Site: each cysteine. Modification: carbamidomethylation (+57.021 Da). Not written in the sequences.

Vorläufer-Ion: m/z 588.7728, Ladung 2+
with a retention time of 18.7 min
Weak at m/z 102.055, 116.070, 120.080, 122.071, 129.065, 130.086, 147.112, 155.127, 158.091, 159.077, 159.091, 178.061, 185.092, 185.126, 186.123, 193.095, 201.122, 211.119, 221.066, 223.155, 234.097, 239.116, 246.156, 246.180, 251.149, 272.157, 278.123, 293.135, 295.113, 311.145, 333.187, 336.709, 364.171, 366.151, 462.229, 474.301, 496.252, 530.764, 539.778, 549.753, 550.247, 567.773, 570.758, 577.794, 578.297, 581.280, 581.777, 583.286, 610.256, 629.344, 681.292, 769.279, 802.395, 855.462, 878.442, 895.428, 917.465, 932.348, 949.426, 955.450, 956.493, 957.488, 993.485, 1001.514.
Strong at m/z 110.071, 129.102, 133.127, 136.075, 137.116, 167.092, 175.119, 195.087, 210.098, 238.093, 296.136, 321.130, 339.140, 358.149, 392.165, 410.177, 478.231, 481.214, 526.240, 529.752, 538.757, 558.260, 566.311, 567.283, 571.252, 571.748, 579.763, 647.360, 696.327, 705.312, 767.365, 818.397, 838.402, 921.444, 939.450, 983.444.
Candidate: (carb)-GHTAAEASYAR (confident)
Elemental formula: C48H73N17O18 | Theoretical neutral mass: 1175.5319 Da | Bond coverage: 9 of 10 | Protein match: Unconventional myosin-Ig (MYO1G, B0I1T2) | Position in protein: 342-352 | Taxon: Homo sapiens
Fragment ions:
102.055 imm E
110.071 imm H
136.075 imm Y
158.091 y1-NH3+
159.077 internal AS
175.119 y1+
210.098 a2+
238.093 b2+
246.156 y2+
311.145 a3+
321.130 b3-H2O+
339.140 b3+
392.165 b4-H2O+
410.177 b4+
481.214 b5+
496.252 y4+
529.752 y10-H2O++
538.757 y10++
567.283 y5+
579.763 precursor-H2O++
610.256 b6+
681.292 b7+
696.327 y6+
767.365 y7+
838.402 y8+
921.444 y9-H2O+
939.450 y9+

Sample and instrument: Species: Homo sapiens. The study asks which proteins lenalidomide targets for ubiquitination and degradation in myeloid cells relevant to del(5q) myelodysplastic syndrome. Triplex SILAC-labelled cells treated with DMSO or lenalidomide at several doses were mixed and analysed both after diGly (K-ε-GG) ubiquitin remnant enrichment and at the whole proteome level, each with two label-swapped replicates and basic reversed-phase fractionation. Sample conditions: extract: whole proteome; method: triplex SILAC (light/medium/heavy), basic reversed-phase fractionation, Q Exactive; silac mix: light lenalidomide 1 uM, medium lenalidomide 10 uM, heavy DMSO; fraction: 07. Protease: trypsin. The technique used to fragment the peptides was HCD.